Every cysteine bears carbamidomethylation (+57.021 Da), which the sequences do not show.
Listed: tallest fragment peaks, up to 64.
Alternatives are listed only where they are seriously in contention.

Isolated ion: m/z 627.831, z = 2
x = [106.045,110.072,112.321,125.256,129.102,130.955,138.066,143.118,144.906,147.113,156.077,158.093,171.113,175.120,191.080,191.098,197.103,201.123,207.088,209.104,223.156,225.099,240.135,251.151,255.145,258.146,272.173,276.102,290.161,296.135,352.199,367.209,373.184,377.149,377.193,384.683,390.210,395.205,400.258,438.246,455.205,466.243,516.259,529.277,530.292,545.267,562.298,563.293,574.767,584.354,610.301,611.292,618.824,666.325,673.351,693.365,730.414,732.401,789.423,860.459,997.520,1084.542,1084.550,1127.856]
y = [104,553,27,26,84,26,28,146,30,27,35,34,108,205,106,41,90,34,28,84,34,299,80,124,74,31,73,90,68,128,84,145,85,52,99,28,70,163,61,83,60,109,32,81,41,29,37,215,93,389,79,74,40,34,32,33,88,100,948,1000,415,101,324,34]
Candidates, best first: {"AVSHAGGLTASQR": "99%"}
Elemental formula: C51H87N19O18; Theoretical neutral mass: 1253.6476 Da; Backbone bonds with an ion: 8 of 12; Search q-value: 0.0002; Protein match: MarR family protein (SRIMR7_07450, A0ABY3YVG6); Residues: 26-38; Neutral mass: 1253.647 Da; Residues whose order the peaks leave open: A1-V2, G7-L8, T9-A10, S11-Q12
Peak labels:
y1	175.120
y3	390.210
y5	562.298
y7	732.401
y8	789.423
y9	860.459
y10	997.520
y11	1084.550
b2	171.113
b3	258.146
b4	395.205
b5	466.243
b8	693.365
y1-NH3	158.093
y3-NH3	373.184
y5-NH3	545.267
b3-H2O	240.135
b4-H2O	377.193
a2	143.118
a4	367.209
a5	438.246
precursor-H2O²⁺	618.824
SH-CO internal	197.103
SH-H2O internal	207.088
HA internal	209.104
SH internal	225.099
SHA internal	296.135
imm(H)	110.072

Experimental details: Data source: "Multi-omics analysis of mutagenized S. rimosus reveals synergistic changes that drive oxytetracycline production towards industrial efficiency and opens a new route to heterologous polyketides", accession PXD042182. Sample species: Streptomyces rimosus subsp. rimosus. Sample conditions: material: cells. Protease for the digest: trypsin. Measurements were performed with Q Exactive HF as the instrument. Where isotope peaks gave a fragment's charge, it was converted to its singly charged m/z.